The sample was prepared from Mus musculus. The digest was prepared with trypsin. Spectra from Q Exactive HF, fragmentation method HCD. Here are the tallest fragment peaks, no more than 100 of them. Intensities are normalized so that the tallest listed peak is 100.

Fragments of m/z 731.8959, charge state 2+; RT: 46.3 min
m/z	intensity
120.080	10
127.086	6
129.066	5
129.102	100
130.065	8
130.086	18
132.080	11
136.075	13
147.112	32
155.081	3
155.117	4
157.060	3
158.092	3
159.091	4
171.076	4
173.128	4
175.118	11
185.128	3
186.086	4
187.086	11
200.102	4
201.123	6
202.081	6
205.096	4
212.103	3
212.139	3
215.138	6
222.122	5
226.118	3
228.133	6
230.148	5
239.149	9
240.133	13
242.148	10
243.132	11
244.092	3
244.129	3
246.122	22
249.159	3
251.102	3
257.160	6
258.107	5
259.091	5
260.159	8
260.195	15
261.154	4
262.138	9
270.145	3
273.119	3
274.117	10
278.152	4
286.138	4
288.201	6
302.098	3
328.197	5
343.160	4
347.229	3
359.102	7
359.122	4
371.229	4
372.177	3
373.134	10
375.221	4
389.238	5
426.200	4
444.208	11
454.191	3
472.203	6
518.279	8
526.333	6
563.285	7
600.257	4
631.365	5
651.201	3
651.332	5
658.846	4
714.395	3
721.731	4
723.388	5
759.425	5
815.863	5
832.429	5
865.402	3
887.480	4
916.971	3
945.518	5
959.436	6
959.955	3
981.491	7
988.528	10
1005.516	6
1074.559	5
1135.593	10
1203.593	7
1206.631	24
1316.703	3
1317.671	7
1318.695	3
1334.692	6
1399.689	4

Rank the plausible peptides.
KQAFTQQIEELK (0.99)

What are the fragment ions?
147.112 = y1+, 260.195 = y2+, 389.238 = y3+, 518.279 = y4+, 631.365 = y5+, 759.425 = y6+, 887.480 = y7+, 988.528 = y8+, 1135.593 = y9+, 1206.631 = y10+, 1334.692 = y11+, 257.160 = b2+, 328.197 = b3+, 832.429 = b7+, 945.518 = b8+, 1074.559 = b9+, 1203.593 = b10+, 658.846 = b11++, 129.102 = y1-H2O+, 130.086 = y1-NH3+, 371.229 = y3-H2O+, 1317.671 = y11-NH3+, 239.149 = b2-H2O+, 240.133 = b2-NH3+, 723.388 = precursor-NH3++, 372.177 = IEE internal, 120.080 = immonium F